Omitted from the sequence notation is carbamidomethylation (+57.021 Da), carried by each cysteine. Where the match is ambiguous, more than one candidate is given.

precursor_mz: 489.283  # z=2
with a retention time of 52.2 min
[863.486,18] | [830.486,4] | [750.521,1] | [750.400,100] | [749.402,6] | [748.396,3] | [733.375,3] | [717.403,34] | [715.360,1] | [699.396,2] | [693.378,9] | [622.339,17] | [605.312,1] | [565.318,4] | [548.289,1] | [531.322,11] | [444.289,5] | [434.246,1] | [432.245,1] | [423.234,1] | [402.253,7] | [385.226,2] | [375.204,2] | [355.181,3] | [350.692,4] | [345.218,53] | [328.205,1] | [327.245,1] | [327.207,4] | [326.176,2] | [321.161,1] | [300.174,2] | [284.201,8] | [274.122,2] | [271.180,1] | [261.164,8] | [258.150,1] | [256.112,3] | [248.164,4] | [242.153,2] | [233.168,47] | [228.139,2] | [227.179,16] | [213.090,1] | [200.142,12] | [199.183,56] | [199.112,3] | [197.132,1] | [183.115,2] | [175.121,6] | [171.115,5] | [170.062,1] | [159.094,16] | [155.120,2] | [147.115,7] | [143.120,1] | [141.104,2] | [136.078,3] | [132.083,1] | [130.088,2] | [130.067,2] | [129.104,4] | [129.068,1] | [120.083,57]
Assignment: FLWSVPTK 99%
Protein: Alpha/beta hydrolase (BTBSAS_10159, A0A1D2K056)
Residues: 264-271
Protein's organism: Brochothrix thermosphacta
Observed mass: 976.551 Da
Order not shown by the fragments: none
Identified fragments:
mz,ion
120.08,immonium F
129.10,y1-H2O
130.09,y1-NH3
147.12,y1
159.09,immonium W
171.12,PT-CO internal
197.13,VP internal
199.11,PT internal
233.17,a2
248.16,y2
256.11,WS-H2O internal
261.16,b2
274.12,WS internal
300.17,LW internal
327.21,y3-H2O
345.22,y3
350.69,y6-NH3++
444.29,y4
531.32,y5
699.40,y6-H2O
717.40,y6
830.49,y7

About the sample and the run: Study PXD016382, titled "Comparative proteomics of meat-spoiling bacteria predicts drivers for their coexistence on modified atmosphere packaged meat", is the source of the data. The sample: material: bacterial cells; medium: meat simulation medium; time: exponential growth phase. The enzyme used for digestion was trypsin. The peptide ions were fragmented by HCD; the mass spectrometer was Q Exactive HF-X.